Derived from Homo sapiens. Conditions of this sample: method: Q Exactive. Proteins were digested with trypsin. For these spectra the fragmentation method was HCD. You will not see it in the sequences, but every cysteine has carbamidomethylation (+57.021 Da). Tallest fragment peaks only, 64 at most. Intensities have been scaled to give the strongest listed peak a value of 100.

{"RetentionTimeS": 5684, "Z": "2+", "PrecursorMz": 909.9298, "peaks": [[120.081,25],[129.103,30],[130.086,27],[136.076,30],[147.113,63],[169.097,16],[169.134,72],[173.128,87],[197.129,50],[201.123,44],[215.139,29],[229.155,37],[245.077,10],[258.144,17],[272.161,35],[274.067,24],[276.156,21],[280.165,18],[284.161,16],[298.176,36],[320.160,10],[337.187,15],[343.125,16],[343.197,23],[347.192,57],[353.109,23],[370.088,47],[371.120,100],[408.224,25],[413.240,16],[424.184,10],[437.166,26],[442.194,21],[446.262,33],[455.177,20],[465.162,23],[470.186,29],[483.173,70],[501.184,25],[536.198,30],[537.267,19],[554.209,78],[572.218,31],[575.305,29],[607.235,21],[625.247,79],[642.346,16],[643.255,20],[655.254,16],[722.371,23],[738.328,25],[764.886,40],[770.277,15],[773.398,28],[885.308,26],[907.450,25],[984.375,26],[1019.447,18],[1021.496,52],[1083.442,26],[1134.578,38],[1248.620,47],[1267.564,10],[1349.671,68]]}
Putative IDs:
1. [Carbamyl]-DDPVTNLNNAFEVAEK - 99%
PTMs: carbamylation on the N-terminus
Molecular formula: C77H119N21O30
Calculated mass: 1817.8432 Da
Precursor error: +1.0 ppm
Matched intensity: 43%
Source protein: Alpha-actinin-4 (ACTN4, O43707)
Measured neutral mass: 1817.845 Da
Ion assignments:
120.081	immonium F
129.103	y1-H2O
130.086	y1-NH3
147.113	y1
258.144	y2-H2O
274.067	b2
276.156	y2
280.165	internal PVT-H2O
298.176	internal PVT
343.125	a3
347.192	y3
353.109	b3-H2O
371.120	b3
442.194	a4
446.262	y4
470.186	b4
575.305	y5
722.371	y6
764.886	y14-NH3++
773.398	y14++
907.450	y8
1021.496	y9
1134.578	y10
1248.620	y11
1349.671	y12